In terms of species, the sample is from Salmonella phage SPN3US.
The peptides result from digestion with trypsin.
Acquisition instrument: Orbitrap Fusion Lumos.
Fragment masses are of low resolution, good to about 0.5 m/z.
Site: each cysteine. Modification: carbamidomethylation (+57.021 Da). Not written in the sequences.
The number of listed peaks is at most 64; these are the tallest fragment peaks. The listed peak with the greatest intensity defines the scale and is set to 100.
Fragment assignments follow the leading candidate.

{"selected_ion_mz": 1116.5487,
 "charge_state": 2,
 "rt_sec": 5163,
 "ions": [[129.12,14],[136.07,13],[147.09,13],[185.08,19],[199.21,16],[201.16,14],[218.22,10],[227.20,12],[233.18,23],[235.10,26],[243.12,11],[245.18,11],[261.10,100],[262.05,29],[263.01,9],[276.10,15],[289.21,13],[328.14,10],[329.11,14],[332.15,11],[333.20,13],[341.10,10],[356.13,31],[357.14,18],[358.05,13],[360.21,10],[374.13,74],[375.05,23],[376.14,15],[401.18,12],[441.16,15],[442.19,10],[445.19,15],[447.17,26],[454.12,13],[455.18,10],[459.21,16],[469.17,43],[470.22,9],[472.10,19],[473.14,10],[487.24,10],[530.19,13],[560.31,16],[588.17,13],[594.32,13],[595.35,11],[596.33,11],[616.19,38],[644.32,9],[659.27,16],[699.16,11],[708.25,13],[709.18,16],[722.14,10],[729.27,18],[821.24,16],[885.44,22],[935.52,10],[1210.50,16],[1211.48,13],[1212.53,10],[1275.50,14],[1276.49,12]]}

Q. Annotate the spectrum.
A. 147.09 is y1, 218.22 is y2, 289.21 is y3, 360.21 is y4, 594.32 is y6, 708.25 is y7, 821.24 is y8, 261.10 is b2, 374.13 is b3, 487.24 is b4, 129.12 is y1-H2O, 201.16 is y2-NH3, 243.12 is b2-H2O, 356.13 is b3-H2O, 469.17 is b4-H2O, 233.18 is a2, 459.21 is a4, 530.19 is a5, 375.05 is b3 iso1, 470.22 is b4-H2O iso1

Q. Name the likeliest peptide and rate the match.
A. EMLIADGIDPNELLNSM(+15.99)AAAK
Probability: 0.99
Also possible: none